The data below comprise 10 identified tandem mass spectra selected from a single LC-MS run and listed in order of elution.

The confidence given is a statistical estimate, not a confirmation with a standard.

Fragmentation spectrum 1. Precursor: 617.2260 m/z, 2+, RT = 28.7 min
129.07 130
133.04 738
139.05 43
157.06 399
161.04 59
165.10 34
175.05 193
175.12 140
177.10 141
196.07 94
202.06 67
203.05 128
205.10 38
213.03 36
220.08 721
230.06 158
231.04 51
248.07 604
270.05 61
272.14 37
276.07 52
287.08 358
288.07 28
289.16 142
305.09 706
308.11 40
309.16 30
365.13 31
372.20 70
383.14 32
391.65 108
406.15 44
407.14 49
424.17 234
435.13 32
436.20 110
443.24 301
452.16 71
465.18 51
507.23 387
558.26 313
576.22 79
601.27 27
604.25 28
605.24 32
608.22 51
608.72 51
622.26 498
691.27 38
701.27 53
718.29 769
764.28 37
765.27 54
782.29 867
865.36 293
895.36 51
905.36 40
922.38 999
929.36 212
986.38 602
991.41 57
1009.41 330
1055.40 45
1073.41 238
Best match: C(cam)SGFC(cam)DAM(ox)NR (0.99)
Ion assignments: [(175.12, "y(1) +R"), (289.16, "y(2) +N"), (436.20, "y(3) +M(ox)"), (507.23, "y(4) +A"), (622.26, "y(5) +D"), (782.29, "y(6) +C(cam)"), (391.65, "y(6)++"), (929.36, "y(7) +F"), (465.18, "y(7)++"), (986.38, "y(8) +G"), (1073.41, "y(9) +S"), (248.07, "b(2) +C(cam)S"), (305.09, "b(3) +G"), (452.16, "b(4) +F"), (272.14, "y(2)-NH3"), (372.20, "y(3)-CH4SO"), (443.24, "y(4)-CH4SO"), (558.26, "y(5)-CH4SO"), (604.25, "y(5)-H2O"), (605.24, "y(5)-NH3"), (718.29, "y(6)-CH4SO"), (764.28, "y(6)-H2O"), (765.27, "y(6)-NH3"), (383.14, "y(6)-NH3++"), (865.36, "y(7)-CH4SO"), (922.38, "y(8)-CH4SO"), (1009.41, "y(9)-CH4SO"), (1055.40, "y(9)-H2O"), (230.06, "b(2)-H2O"), (287.08, "b(3)-H2O"), (133.04, "a(1)"), (220.08, "a(2)"), (424.17, "a(4)"), (608.22, "precursor-H2O++"), (177.10, "int. GF-CO"), (205.10, "int. GF"), (276.07, "int. C(cam)D"), (308.11, "int. FC(cam)"), (365.13, "int. GFC(cam)"), (608.72, "precursor-H2O++ 13C")]

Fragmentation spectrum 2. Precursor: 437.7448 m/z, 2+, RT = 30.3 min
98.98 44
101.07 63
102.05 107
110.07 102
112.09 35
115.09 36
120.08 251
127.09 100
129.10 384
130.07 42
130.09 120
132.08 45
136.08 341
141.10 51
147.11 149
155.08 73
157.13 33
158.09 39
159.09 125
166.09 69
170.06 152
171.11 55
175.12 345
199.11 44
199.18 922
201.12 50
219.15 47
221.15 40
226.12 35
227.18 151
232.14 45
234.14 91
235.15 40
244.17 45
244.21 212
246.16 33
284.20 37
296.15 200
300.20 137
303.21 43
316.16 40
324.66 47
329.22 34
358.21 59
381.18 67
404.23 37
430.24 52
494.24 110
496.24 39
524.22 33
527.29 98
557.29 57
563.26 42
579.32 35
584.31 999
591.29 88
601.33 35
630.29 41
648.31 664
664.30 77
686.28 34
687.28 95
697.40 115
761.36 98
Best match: IIGPATM(ox)R (0.99)
Ion assignments: [(175.12, "y(1) +R"), (494.24, "y(4) +ATM(ox)"), (591.29, "y(5) +P"), (296.15, "y(5)++"), (648.31, "y(6) +G"), (324.66, "y(6)++"), (227.18, "b(2) +II"), (284.20, "b(3) +G"), (158.09, "y(1)-NH3"), (430.24, "y(4)-CH4SO"), (527.29, "y(5)-CH4SO"), (584.31, "y(6)-CH4SO"), (697.40, "y(7)-CH4SO"), (199.18, "a(2)"), (226.12, "int. GPA"), (112.09, "imm R-NH3")]

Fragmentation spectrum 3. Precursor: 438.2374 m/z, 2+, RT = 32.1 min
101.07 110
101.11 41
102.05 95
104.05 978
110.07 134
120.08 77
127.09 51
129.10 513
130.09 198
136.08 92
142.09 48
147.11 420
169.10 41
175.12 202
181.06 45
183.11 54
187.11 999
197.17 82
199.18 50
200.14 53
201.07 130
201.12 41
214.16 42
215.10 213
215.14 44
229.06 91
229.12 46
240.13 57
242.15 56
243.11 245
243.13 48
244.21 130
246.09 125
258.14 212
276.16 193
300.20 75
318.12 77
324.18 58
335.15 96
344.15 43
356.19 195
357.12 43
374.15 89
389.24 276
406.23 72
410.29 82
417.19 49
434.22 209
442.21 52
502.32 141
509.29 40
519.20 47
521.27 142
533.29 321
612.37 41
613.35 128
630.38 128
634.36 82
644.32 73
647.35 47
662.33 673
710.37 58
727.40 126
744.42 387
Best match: MNQIIEK (0.99)
Ion assignments: [(147.11, "y(1) +K"), (276.16, "y(2) +E"), (389.24, "y(3) +I"), (502.32, "y(4) +I"), (630.38, "y(5) +Q"), (744.42, "y(6) +N"), (246.09, "b(2) +MN"), (374.15, "b(3) +Q"), (129.10, "y(1)-H2O"), (130.09, "y(1)-NH3"), (258.14, "y(2)-H2O"), (612.37, "y(5)-H2O"), (613.35, "y(5)-NH3"), (727.40, "y(6)-NH3"), (229.06, "b(2)-NH3"), (357.12, "b(3)-NH3"), (356.19, "int. NQI"), (101.07, "imm Q"), (101.11, "imm K"), (102.05, "imm E"), (104.05, "imm M")]

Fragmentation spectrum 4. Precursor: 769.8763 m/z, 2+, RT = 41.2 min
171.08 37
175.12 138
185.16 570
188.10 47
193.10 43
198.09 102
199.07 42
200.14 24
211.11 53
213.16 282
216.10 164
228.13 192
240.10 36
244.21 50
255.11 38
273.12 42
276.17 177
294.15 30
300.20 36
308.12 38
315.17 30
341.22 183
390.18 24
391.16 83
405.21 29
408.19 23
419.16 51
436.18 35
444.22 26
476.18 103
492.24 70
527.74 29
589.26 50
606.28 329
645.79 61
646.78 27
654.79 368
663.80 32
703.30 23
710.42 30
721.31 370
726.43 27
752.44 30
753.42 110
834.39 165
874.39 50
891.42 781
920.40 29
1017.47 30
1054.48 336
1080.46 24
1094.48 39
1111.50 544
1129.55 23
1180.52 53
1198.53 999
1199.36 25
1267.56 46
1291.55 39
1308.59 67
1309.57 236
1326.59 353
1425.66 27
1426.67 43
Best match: IVQSGYGLDNSETR (0.99)
Ion assignments: [(175.12, "y(1) +R"), (276.17, "y(2) +T"), (405.21, "y(3) +E"), (492.24, "y(4) +S"), (606.28, "y(5) +N"), (721.31, "y(6) +D"), (834.39, "y(7) +L"), (891.42, "y(8) +G"), (1054.48, "y(9) +Y"), (527.74, "y(9)++"), (1111.50, "y(10) +G"), (1198.53, "y(11) +S"), (1326.59, "y(12) +Q"), (663.80, "y(12)++"), (1425.66, "y(13) +V"), (213.16, "b(2) +IV"), (341.22, "b(3) +Q"), (589.26, "y(5)-NH3"), (703.30, "y(6)-H2O"), (874.39, "y(8)-NH3"), (1094.48, "y(10)-NH3"), (1180.52, "y(11)-H2O"), (1308.59, "y(12)-H2O"), (1309.57, "y(12)-NH3"), (654.79, "y(12)-H2O++"), (185.16, "a(2)"), (188.10, "int. QS-CO"), (198.09, "int. QS-H2O"), (200.14, "int. VQ-CO"), (216.10, "int. QS"), (228.13, "int. VQ"), (255.11, "int. QSG-H2O"), (273.12, "int. QSG"), (308.12, "int. SGY"), (315.17, "int. VQS"), (436.18, "int. QSGY"), (1426.67, "y(13) 13C")]

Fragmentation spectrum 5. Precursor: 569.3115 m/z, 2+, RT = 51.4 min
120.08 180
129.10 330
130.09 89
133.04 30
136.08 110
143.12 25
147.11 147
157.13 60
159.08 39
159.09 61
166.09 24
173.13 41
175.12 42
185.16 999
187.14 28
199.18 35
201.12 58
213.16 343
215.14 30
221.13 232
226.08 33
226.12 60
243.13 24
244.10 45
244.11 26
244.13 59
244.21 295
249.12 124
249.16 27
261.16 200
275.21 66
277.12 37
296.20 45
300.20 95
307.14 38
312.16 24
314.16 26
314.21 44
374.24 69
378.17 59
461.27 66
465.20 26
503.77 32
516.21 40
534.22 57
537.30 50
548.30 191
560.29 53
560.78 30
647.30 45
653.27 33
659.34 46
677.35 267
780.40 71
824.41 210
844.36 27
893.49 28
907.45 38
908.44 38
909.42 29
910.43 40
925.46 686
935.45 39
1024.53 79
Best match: LVTFESSINK (0.99)
Ion assignments: [(147.11, "y(1) +K"), (261.16, "y(2) +N"), (374.24, "y(3) +I"), (548.30, "y(5) +SS"), (824.41, "y(7) +FE"), (925.46, "y(8) +T"), (1024.53, "y(9) +V"), (213.16, "b(2) +LV"), (314.21, "b(3) +T"), (461.27, "b(4) +F"), (677.35, "b(6) +ES"), (129.10, "y(1)-H2O"), (130.09, "y(1)-NH3"), (244.13, "y(2)-NH3"), (907.45, "y(8)-H2O"), (908.44, "y(8)-NH3"), (503.77, "y(9)-H2O++"), (296.20, "b(3)-H2O"), (659.34, "b(6)-H2O"), (185.16, "a(2)"), (173.13, "int. VT-CO"), (201.12, "int. VT"), (221.13, "int. TF-CO"), (249.12, "int. TF"), (277.12, "int. FE"), (378.17, "int. TFE"), (465.20, "int. TFES"), (120.08, "imm F")]

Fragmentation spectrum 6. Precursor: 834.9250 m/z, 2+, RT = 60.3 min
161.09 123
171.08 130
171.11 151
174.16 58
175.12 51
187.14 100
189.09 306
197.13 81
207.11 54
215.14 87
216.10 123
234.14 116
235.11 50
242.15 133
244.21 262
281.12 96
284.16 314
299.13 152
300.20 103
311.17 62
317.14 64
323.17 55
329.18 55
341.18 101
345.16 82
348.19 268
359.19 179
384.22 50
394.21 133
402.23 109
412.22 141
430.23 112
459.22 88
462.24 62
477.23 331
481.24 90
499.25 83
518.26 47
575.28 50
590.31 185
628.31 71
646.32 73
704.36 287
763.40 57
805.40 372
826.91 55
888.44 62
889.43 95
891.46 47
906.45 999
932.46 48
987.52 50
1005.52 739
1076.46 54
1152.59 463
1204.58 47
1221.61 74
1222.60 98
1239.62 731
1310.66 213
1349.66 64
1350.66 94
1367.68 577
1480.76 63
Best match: STIGASFVTTNIENSK (0.99)
Ion assignments: [(234.14, "y(2) +SK"), (348.19, "y(3) +N"), (477.23, "y(4) +E"), (590.31, "y(5) +I"), (704.36, "y(6) +N"), (805.40, "y(7) +T"), (906.45, "y(8) +T"), (1005.52, "y(9) +V"), (1152.59, "y(10) +F"), (1239.62, "y(11) +S"), (1310.66, "y(12) +A"), (1367.68, "y(13) +G"), (1480.76, "y(14) +I"), (189.09, "b(2) +ST"), (359.19, "b(4) +IG"), (430.23, "b(5) +A"), (763.40, "b(8) +SFV"), (459.22, "y(4)-H2O"), (888.44, "y(8)-H2O"), (889.43, "y(8)-NH3"), (987.52, "y(9)-H2O"), (1221.61, "y(11)-H2O"), (1222.60, "y(11)-NH3"), (1349.66, "y(13)-H2O"), (1350.66, "y(13)-NH3"), (171.08, "b(2)-H2O"), (284.16, "b(3)-H2O"), (341.18, "b(4)-H2O"), (412.22, "b(5)-H2O"), (499.25, "b(6)-H2O"), (646.32, "b(7)-H2O"), (161.09, "a(2)"), (402.23, "a(5)"), (171.11, "int. IG"), (187.14, "int. TI-CO"), (197.13, "int. TI-H2O"), (207.11, "int. SF-CO"), (215.14, "int. TI"), (216.10, "int. TN"), (235.11, "int. SF"), (242.15, "int. IGA"), (299.13, "int. TTN-H2O"), (311.17, "int. TNI-H2O"), (317.14, "int. TTN"), (329.18, "int. TNI")]

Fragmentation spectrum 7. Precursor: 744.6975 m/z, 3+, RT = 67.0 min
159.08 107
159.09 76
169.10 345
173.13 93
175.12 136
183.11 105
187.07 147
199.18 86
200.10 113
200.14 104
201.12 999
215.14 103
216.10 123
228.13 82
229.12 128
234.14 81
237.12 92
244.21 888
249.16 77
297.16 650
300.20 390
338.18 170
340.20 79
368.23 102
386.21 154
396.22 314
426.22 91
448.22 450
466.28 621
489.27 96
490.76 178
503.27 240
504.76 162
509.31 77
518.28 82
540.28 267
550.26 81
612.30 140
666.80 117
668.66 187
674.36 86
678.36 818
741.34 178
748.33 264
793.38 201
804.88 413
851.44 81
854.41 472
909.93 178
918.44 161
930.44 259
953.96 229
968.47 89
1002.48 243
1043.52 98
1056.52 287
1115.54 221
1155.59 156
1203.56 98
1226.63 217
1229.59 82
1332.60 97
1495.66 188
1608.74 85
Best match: DIPAQVIYEC(cam)IHDPDYRK (0.99)
Ion assignments: [(466.28, "y(3) +YRK"), (678.36, "y(5) +PD"), (793.38, "y(6) +D"), (930.44, "y(7) +H"), (1043.52, "y(8) +I"), (1203.56, "y(9) +C(cam)"), (1332.60, "y(10) +E"), (666.80, "y(10)++"), (1495.66, "y(11) +Y"), (748.33, "y(11)++"), (1608.74, "y(12) +I"), (804.88, "y(12)++"), (854.41, "y(13)++ +V"), (918.44, "y(14)++ +Q"), (953.96, "y(15)++ +A"), (1002.48, "y(16)++ +P"), (668.66, "y(16)+++"), (229.12, "b(2) +DI"), (909.93, "y(14)-NH3++"), (201.12, "a(2)"), (169.10, "int. PA"), (200.10, "int. AQ"), (200.14, "int. QV-CO"), (228.13, "int. QV"), (297.16, "int. PAQ"), (396.22, "int. PAQV"), (509.31, "int. PAQVI")]

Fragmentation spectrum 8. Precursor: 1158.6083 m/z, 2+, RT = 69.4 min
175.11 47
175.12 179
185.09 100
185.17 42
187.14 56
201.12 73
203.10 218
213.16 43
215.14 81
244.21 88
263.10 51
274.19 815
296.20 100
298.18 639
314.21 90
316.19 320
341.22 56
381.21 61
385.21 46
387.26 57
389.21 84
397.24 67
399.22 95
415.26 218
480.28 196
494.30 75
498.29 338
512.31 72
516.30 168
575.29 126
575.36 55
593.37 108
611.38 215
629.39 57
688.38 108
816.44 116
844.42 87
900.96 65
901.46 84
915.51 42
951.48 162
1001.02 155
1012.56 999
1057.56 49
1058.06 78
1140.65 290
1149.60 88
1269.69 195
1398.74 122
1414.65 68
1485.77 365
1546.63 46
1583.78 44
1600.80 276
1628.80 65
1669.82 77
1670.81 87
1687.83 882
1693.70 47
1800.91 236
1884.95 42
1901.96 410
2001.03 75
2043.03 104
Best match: TTIVTISDSEEKPVQLWDVR (0.99)
Ion assignments: [(175.12, "y(1) +R"), (274.19, "y(2) +V"), (389.21, "y(3) +D"), (575.29, "y(4) +W"), (688.38, "y(5) +L"), (816.44, "y(6) +Q"), (915.51, "y(7) +V"), (1012.56, "y(8) +P"), (1140.65, "y(9) +K"), (1269.69, "y(10) +E"), (1398.74, "y(11) +E"), (1485.77, "y(12) +S"), (1600.80, "y(13) +D"), (1687.83, "y(14) +S"), (844.42, "y(14)++"), (1800.91, "y(15) +I"), (900.96, "y(15)++"), (1901.96, "y(16) +T"), (951.48, "y(16)++"), (2001.03, "y(17) +V"), (1001.02, "y(17)++"), (1057.56, "y(18)++ +I"), (203.10, "b(2) +TT"), (316.19, "b(3) +I"), (415.26, "b(4) +V"), (516.30, "b(5) +T"), (629.39, "b(6) +I"), (2043.03, "b(18)"), (1583.78, "y(13)-NH3"), (1669.82, "y(14)-H2O"), (1670.81, "y(14)-NH3"), (1884.95, "y(16)-NH3"), (185.09, "b(2)-H2O"), (298.18, "b(3)-H2O"), (397.24, "b(4)-H2O"), (498.29, "b(5)-H2O"), (611.38, "b(6)-H2O"), (175.11, "a(2)"), (387.26, "a(4)"), (1149.60, "precursor-H2O++"), (185.17, "int. IV-CO"), (187.14, "int. TI-CO"), (201.12, "int. VT"), (213.16, "int. IV"), (215.14, "int. TI"), (296.20, "int. TIV-H2O"), (314.21, "int. TIV"), (341.22, "int. VQL"), (901.46, "y(15)++ 13C"), (1058.06, "y(18)++ 13C")]

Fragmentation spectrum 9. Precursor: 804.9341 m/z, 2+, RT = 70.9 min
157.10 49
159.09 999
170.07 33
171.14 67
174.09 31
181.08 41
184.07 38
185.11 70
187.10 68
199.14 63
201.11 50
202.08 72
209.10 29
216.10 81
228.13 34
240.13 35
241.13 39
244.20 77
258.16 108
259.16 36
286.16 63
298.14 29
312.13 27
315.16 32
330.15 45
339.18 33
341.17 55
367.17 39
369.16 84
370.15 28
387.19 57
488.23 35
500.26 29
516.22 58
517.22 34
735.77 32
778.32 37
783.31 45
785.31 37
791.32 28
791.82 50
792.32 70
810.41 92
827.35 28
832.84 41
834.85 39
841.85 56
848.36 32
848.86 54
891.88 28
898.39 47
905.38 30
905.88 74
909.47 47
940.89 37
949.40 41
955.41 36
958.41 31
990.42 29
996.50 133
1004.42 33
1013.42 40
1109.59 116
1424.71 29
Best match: IASDILSVSITNYGR (0.90)
Ion assignments: [(810.41, "y(7)"), (909.47, "y(8) +V"), (996.50, "y(9) +S"), (1109.59, "y(10) +L"), (1424.71, "y(13) +SDI"), (387.19, "b(4)"), (500.26, "b(5) +I")]

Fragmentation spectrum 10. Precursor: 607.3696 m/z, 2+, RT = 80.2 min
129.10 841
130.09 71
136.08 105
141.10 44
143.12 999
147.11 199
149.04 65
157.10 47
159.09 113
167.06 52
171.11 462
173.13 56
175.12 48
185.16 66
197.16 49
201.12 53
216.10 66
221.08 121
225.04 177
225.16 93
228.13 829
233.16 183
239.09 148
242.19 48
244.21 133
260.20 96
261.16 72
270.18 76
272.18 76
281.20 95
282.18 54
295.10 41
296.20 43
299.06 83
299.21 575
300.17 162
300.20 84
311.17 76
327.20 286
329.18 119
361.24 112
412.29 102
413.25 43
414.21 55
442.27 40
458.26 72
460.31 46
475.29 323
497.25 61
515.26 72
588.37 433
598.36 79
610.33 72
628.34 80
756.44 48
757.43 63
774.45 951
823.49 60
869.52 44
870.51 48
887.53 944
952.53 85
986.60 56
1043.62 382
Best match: GLGVIWLNTLK (0.99)
Ion assignments: [(147.11, "y(1) +K"), (260.20, "y(2) +L"), (361.24, "y(3) +T"), (475.29, "y(4) +N"), (588.37, "y(5) +L"), (774.45, "y(6) +W"), (887.53, "y(7) +I"), (986.60, "y(8) +V"), (1043.62, "y(9) +G"), (171.11, "b(2) +GL"), (228.13, "b(3) +G"), (327.20, "b(4) +V"), (129.10, "y(1)-H2O"), (130.09, "y(1)-NH3"), (242.19, "y(2)-H2O"), (458.26, "y(4)-NH3"), (756.44, "y(6)-H2O"), (757.43, "y(6)-NH3"), (869.52, "y(7)-H2O"), (870.51, "y(7)-NH3"), (143.12, "a(2)"), (299.21, "a(4)"), (598.36, "precursor-H2O++"), (157.10, "int. GV"), (216.10, "int. NT"), (270.18, "int. LGV"), (272.18, "int. IW-CO"), (300.17, "int. IW"), (311.17, "int. LNT-H2O"), (329.18, "int. LNT"), (413.25, "int. IWL"), (414.21, "int. WLN"), (442.27, "int. LNTL"), (515.26, "int. WLNT"), (159.09, "imm W")]

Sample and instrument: The sample was obtained from Entamoeba histolytica HM-1:IMSS. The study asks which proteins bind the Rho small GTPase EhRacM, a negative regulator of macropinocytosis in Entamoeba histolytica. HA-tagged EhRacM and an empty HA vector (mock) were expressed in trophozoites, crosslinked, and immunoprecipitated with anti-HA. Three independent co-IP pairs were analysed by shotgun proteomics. Sample conditions: strain: HM-1:IMSS; material: trophozoites; genotype: empty vector (pEhEx-HA mock); treatment: DSP crosslinking; medium: BIS medium; extract: anti-HA co-immunoprecipitation eluate. Peptides were generated by digestion with trypsin. Measurements were performed with Orbitrap Fusion Lumos as the instrument.